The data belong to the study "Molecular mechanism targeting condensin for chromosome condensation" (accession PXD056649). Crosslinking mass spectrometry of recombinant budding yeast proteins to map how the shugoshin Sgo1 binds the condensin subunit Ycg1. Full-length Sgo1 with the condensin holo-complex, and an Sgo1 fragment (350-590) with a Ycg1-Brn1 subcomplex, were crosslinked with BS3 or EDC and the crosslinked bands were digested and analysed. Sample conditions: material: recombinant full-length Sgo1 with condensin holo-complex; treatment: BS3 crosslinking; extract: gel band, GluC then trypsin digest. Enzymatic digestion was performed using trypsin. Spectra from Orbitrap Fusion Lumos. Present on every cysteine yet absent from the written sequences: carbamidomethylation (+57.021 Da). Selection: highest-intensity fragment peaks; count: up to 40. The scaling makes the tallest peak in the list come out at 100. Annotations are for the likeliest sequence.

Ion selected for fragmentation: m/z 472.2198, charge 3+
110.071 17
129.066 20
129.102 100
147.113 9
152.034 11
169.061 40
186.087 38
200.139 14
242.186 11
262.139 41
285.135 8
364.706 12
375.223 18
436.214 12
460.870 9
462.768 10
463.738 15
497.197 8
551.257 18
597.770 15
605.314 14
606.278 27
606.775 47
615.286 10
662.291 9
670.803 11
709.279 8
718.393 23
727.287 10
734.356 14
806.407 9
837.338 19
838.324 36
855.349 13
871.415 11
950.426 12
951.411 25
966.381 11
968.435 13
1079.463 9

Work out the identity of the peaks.
262.139 y2, 375.223 y3, 605.314 y5, 734.356 y6, 871.415 y7, 436.214 y7(2+), 551.257 y9(2+), 615.286 y10(2+), 186.087 b2, 606.278 y10-H2O(2+), 606.775 y10-NH3(2+), 670.803 y11-NH3(2+), 169.061 b2-NH3, 242.186 int(IK), 497.197 int(TEHE), 110.071 imm(H)

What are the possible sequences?
GQQTEHETEIKD (confident)